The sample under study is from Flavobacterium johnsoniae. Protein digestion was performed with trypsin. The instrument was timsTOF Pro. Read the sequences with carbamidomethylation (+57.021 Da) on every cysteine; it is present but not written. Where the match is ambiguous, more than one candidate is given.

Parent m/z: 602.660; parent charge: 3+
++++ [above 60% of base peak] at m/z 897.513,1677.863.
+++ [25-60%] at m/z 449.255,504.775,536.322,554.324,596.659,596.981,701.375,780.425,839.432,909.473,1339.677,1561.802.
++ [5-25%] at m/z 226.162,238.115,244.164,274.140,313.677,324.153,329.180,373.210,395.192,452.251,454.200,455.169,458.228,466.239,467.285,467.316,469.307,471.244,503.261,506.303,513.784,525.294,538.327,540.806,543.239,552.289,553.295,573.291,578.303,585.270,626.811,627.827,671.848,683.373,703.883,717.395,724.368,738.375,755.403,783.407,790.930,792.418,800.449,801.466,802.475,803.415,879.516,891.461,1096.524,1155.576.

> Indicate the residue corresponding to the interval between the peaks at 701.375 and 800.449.
Gap of 99.074 observed, consistent with residue mass 99.068 for valine (V).

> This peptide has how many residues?
It contains 17 residues.

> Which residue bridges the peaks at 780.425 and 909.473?
The step is 129.048; glutamate (E) has residue mass 129.043 and matches it.

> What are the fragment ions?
[(244.164, "y2+"), (329.180, "internal-KAE"), (373.210, "y3+"), (449.255, "y8++"), (458.228, "internal-KAEE"), (504.775, "y9-H2O++"), (513.784, "y9++"), (536.322, "b6-H2O+"), (553.295, "b11++"), (554.324, "b6+"), (573.291, "y5+"), (578.303, "y10++"), (596.659, "prec-H2O+++"), (596.981, "prec-NH3+++"), (683.373, "y6-H2O+"), (701.375, "y6+"), (717.395, "b14++"), (755.403, "y14++"), (780.425, "b8+"), (800.449, "y7+"), (839.432, "y16++"), (891.461, "b9-H2O+"), (897.513, "y8+"), (909.473, "b9+"), (1155.576, "y10+"), (1339.677, "y12+"), (1677.863, "y16+")]

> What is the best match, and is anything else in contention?
KPAAVSPEEPVKAEEPK
Conf.: 0.99

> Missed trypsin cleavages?
Yes, 1: after K12.

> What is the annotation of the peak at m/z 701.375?
The peak at m/z 701.375 belongs to y6+, i.e. the last 6 residues (KAEEPK), charge 1+.